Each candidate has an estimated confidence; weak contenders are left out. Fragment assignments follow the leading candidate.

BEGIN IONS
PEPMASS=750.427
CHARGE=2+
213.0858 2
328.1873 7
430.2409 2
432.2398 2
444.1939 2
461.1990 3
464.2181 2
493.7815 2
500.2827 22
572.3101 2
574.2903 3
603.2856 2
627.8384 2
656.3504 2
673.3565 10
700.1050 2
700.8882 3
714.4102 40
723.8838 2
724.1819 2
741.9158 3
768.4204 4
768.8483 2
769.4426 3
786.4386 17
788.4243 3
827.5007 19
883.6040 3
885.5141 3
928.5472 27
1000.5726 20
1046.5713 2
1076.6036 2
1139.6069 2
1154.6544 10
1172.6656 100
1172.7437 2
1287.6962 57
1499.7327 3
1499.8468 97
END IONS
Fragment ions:
| m/z | ion |
|---|---|
| 213.09 | DP internal |
| 328.19 | b3 |
| 500.28 | y4 |
| 572.31 | b5 |
| 673.36 | b6 |
| 700.89 | y11^2 |
| 714.41 | y5 |
| 741.92 | p-NH3^2 |
| 786.44 | b7 |
| 827.50 | y6 |
| 928.55 | y7 |
| 1000.57 | b8 |
| 1154.65 | y9-H2O |
| 1172.67 | y9 |
| 1287.70 | y10 |
| 1499.85 | p |
Likeliest peptide: VLDPFTIK[hydroxyisobutyryl]PLDR, probability 0.90
PTMs: hydroxyisobutyrylation on K8 | Calculated mass: 1498.8395 Da | Explained intensity: 89% | Backbone bonds with an ion: 7 of 11 | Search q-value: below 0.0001 | Measured neutral mass: 1498.839 Da | Order taken from the database: P4-F5, P9-R12

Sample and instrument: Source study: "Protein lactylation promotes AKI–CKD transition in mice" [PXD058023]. Source species: Mus musculus. Sample details: material: kidney. The proteins were cleaved with trypsin. Mass spectrometer: timsTOF Pro. The peak lists were processed by MaxQuant, which moves fragments of known charge to their 1+ m/z.